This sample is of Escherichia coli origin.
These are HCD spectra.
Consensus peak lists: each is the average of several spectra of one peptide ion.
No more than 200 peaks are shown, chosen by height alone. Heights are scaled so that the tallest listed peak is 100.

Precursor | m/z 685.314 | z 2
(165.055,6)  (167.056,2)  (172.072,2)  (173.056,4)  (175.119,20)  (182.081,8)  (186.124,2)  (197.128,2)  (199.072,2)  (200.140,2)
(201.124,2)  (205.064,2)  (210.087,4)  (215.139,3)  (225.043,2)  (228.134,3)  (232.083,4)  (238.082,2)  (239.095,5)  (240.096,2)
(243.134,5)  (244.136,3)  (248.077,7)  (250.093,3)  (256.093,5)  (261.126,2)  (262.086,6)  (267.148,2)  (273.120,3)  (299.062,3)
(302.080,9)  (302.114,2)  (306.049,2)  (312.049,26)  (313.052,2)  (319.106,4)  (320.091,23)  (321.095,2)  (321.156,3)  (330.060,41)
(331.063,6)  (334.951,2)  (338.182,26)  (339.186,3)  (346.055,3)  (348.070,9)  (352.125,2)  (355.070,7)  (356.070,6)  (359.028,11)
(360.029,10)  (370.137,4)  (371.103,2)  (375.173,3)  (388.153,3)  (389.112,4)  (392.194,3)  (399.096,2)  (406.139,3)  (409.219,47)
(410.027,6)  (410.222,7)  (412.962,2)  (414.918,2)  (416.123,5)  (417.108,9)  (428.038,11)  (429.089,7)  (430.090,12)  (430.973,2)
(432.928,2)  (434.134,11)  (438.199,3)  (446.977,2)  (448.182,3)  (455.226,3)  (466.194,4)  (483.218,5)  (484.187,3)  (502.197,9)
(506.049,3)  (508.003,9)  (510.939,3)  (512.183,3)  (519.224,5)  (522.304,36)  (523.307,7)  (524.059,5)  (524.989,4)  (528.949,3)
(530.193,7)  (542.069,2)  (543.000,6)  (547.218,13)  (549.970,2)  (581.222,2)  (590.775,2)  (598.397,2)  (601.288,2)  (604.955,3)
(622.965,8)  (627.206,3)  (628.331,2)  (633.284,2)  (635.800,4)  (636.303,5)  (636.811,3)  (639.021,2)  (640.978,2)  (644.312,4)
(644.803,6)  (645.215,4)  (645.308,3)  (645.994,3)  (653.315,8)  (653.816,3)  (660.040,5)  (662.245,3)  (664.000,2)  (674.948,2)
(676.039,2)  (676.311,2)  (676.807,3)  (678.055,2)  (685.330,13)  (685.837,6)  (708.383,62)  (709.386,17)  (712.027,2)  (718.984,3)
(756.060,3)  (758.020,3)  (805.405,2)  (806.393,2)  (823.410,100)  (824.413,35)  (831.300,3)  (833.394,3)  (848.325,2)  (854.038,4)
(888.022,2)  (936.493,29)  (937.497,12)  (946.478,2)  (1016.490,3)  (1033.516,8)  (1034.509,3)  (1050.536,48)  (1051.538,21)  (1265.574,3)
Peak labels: y1 +R at 175.12; y2 +Y at 338.18; y3 +A at 409.22; y4 +L at 522.30; y5 +W at 708.38; y6 +D at 823.41; y7 +L at 936.49; y8 +N at 1050.54; b2 +DG at 173.06; b3 +M(ox) at 320.09; b4 +N at 434.13; b5 +L at 547.22; b6 +D at 662.25; b7 +W at 848.33; y2-NH3 at 321.16; y3-NH3 at 392.19; y6-H2O at 805.41; y8-NH3 at 1033.52; y9-NH3++ at 590.78; b3-CH4SO at 256.09; b3-H2O at 302.08; b4-CH4SO at 370.14; b4-H2O at 416.12; b4-NH3 at 417.11; b5-CH4SO at 483.22; b5-NH3 at 530.19; b6-NH3 at 645.22; b7-NH3 at 831.30; a4 at 406.14; a5 at 519.22; precursor-CH4SO++ at 653.32; precursor-H2O++ at 676.31; precursor-NH3++ at 676.81; int. NL-CO at 200.14; int. GM(ox) at 205.06; int. NL at 228.13; int. M(ox)N at 262.09; int. DW at 302.11; int. GM(ox)N at 319.11; int. M(ox)NL at 375.17; b3 13C at 321.10; y2 13C at 339.19; y3 13C at 410.22; y4 13C at 523.31; precursor-CH4SO++ 13C at 653.82; y5 13C at 709.39; y6 13C at 824.41; y7 13C at 937.50; y8-NH3 13C at 1034.51; y8 13C at 1051.54
Likeliest peptide: DGM(ox)NLDWLAYR, probability 0.99
Mods: oxidation on M3
Calculated monoisotopic mass: 1368.6132 Da
Cleavages seen: 9 of 10